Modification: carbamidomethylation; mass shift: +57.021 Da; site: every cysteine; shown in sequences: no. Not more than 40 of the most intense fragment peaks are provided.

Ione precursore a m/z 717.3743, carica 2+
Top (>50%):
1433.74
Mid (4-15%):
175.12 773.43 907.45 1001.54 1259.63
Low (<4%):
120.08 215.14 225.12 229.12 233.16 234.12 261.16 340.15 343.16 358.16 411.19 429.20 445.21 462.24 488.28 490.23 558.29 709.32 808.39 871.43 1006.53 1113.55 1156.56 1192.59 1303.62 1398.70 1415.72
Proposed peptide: LFGDIDREALER - good, 90%
Modifications: none; Theoretical neutral mass: 1432.7310 Da; Share of listed intensity explained: 77%; Cleavages seen: 5 of 11; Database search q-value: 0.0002; Protein match: STI1 domain-containing protein (Tb06.4F7.320, Q585Z8); Position in protein: 344-355; Organism: Trypanosoma brucei; Measured neutral mass: 1432.734 Da; Stretches of unproven order: L1-F2, G3-D4, I5-D6, R7-E8, A9-E11
Peaks accounted for:
  175.12 y1
  488.28 y4
  773.43 y6
  1001.54 y8
  261.16 b2
  1259.63 b11
  871.43 y7-NH3
  1156.56 y10-NH3
  1303.62 y11-NH3
  1113.55 b10-NH3
  233.16 a2
  1433.74 precursor
  120.08 immonium F

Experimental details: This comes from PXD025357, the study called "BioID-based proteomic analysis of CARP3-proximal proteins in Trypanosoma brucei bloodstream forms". Sampled organism(s): Trypanosoma brucei. Sample conditions: material: cells; time: bloodstream form. The enzyme used for digestion was trypsin. The experiment used Q Exactive as its mass spectrometer. These are deconvoluted peaks, so an ion of higher charge, the precursor included, can appear at its 1+ m/z.